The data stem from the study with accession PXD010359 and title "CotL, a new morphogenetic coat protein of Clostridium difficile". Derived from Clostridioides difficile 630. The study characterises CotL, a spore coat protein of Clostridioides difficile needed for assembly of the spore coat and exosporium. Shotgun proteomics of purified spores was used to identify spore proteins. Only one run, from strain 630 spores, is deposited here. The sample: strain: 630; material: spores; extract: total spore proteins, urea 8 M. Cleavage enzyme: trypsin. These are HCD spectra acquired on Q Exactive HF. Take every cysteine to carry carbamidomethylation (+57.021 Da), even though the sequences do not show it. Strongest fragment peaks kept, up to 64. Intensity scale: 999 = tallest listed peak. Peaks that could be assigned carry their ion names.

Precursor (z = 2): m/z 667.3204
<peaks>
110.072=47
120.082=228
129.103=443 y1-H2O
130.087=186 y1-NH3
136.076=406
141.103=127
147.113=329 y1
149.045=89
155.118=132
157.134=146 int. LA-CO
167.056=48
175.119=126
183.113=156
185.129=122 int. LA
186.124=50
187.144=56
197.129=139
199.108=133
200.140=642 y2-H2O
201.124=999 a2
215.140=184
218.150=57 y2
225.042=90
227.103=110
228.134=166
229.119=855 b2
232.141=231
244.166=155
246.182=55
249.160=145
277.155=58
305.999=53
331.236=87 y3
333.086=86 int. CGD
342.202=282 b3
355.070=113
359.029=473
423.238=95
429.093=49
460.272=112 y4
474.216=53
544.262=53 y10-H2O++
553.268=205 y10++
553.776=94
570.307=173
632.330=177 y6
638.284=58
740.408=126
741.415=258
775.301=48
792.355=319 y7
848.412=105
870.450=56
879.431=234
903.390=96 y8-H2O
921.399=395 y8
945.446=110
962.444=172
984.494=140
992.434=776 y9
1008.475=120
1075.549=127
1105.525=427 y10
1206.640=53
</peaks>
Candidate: DLLAECGDELAK
Probability: 99%
Not ruled out: -
PTMs: only the fixed ones
Chemical formula: C55H92N14O22S
Monoisotopic mass: 1332.6231 Da
Matched intensity: 55%
Cleavages seen: 9 of 11
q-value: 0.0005
Protein match: Homoserine dehydrogenase (hom2, Q186D4)
Location: 99-110
Organism: Clostridioides difficile
Observed mass: 1332.626 Da
Order not shown by the fragments: D1-L2, G7-D8
Probably mixed in: KGSSDYPINLLK (2+), giving 186.124: b2; 638.284: b6; 848.412: b8; 1075.549: b10; 1206.640: y11